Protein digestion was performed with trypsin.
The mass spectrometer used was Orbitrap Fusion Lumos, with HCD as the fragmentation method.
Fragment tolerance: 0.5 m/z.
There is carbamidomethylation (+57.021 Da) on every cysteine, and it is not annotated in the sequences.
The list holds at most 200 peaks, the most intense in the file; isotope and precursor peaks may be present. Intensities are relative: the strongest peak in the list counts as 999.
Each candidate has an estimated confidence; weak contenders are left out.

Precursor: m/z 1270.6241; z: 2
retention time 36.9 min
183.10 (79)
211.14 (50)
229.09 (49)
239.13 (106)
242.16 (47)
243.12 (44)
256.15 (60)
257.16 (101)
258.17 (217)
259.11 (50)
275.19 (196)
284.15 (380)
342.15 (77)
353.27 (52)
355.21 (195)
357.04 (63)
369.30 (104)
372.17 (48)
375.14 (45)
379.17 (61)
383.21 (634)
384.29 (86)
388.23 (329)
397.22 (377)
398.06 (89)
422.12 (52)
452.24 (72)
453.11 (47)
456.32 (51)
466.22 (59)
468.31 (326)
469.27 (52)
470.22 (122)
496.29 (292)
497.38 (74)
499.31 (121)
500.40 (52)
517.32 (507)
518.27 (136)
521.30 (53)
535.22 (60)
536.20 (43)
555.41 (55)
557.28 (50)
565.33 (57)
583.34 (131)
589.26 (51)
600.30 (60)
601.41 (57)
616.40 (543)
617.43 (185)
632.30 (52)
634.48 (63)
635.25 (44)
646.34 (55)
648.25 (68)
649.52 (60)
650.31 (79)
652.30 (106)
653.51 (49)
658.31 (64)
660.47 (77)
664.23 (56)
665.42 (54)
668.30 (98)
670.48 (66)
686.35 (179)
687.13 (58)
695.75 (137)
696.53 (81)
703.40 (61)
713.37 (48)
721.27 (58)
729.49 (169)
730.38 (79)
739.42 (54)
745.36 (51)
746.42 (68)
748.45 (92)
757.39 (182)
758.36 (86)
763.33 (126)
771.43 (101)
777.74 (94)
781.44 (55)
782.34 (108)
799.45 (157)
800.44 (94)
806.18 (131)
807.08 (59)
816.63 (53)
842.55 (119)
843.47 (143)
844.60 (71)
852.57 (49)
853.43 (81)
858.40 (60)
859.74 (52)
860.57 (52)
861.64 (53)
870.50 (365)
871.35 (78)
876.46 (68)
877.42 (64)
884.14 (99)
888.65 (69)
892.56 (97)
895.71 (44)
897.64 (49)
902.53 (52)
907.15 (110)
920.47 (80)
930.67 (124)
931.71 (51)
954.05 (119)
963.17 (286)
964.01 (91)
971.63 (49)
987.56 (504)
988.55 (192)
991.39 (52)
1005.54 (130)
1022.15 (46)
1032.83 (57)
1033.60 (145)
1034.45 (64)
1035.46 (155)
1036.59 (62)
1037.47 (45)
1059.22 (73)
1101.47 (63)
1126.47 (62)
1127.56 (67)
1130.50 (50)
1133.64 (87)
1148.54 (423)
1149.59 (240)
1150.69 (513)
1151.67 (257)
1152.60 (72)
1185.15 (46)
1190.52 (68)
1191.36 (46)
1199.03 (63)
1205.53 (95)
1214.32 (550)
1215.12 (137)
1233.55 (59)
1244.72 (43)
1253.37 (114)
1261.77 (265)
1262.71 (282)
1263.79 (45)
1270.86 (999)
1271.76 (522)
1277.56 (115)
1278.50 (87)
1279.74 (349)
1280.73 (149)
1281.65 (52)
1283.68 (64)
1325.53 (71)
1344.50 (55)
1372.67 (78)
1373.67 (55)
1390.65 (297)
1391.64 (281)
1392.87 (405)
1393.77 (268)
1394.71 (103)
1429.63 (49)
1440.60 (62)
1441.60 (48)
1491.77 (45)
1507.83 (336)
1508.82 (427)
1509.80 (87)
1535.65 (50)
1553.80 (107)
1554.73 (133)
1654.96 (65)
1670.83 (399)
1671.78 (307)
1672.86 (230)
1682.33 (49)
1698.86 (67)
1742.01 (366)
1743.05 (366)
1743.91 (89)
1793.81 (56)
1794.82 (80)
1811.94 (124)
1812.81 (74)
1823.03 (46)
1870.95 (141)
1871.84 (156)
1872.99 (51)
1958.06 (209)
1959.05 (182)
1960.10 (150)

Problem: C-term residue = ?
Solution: Lysine, symbol K.

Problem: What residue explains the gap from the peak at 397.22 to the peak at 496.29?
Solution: The interval measures 99.07 and matches valine (V), residue mass 99.07.

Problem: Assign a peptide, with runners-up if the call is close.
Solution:
1. LPGEVSSEAYDLEYGSNIVEIQK [0.99]

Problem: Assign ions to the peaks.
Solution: y2 (275.19), y3 (388.23), y4 (517.32), y5 (616.40), y6 (729.49), y7 (843.47), y8 (930.67), y9 (987.56), y10 (1150.69), y11 (1279.74), y12 (1392.87), y13 (1507.83), y14 (1670.83), y15 (1742.01), y16 (1870.95), y17 (1958.06), y22++ (1214.32), b2 (211.14), b4 (397.22), b5 (496.29), b6 (583.34), b7 (670.48), b8 (799.45), b9 (870.50), b10 (1033.60), b11 (1148.54), b13 (1390.65), b14 (1553.80), y2-H2O (257.16), y2-NH3 (258.17), y4-H2O (499.31), y10-NH3 (1133.64), b4-H2O (379.17), b6-H2O (565.33), b7-H2O (652.30), b8-H2O (781.44), b9-H2O (852.57), b11-H2O (1130.50), b13-H2O (1372.67), b14-H2O (1535.65), b17-H2O (1793.81), b17-NH3 (1794.82), a2 (183.10), a4 (369.30), a5 (468.31), a6 (555.41), a8 (771.43), a10 (1005.54), precursor-H2O++ (1261.77), b4 isotope (398.06), b5 isotope (497.38), y4-H2O isotope (500.40), y4 isotope (518.27), y5 isotope (617.43), y6 isotope (730.38), b8 isotope (800.44), y7 isotope (844.60), b9 isotope (871.35), y8 isotope (931.71), y9 isotope (988.55), b10 isotope (1034.45), b11 isotope (1149.59), y10 isotope (1151.67), y11 isotope (1280.73), b13-H2O isotope (1373.67), b13 isotope (1391.64), y12 isotope (1393.77), y14 isotope (1671.78), y15 isotope (1743.05), y16 isotope (1871.84), y17 isotope (1959.05)

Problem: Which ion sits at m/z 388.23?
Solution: The peak at m/z 388.23 is y3: the last 3 residues (IQK), charge 1+.